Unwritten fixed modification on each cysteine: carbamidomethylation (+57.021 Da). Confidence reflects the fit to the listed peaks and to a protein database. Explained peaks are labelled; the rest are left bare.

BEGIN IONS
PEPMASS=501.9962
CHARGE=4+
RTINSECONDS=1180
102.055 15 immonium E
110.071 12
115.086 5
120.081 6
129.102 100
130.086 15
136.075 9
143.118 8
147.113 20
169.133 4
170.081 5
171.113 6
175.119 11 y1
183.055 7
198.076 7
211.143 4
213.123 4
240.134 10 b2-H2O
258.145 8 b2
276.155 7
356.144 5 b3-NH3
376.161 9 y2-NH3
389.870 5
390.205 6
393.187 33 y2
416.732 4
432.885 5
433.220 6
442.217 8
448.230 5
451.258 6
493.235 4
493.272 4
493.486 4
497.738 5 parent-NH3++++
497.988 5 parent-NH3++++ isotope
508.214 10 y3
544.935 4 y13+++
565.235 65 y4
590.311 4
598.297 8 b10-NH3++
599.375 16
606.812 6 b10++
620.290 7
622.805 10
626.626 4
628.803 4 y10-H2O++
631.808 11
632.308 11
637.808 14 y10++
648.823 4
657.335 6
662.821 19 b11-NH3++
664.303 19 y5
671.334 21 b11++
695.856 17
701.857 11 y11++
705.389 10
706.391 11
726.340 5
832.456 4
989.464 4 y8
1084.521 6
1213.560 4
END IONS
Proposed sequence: KEDTEKERPVEVGDW[Dioxidation]R
Confidence: 90%
Mods: dioxidation on W15; Elemental formula: C84H133N25O32; Bond coverage: 11 of 15; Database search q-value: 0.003; From protein: Troponin I, slow skeletal muscle (TNNI1, P19237); Organism: Homo sapiens; Measured neutral mass: 2003.956 Da

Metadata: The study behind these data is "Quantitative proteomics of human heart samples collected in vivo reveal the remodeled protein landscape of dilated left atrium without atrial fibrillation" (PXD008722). The sample was prepared from Homo sapiens. The sample: material: right atrium biopsy; clinical group: mitral valve regurgitation; fraction: 2. For digestion, trypsin was used. Spectra were acquired by HCD fragmentation; the instrument was Q Exactive.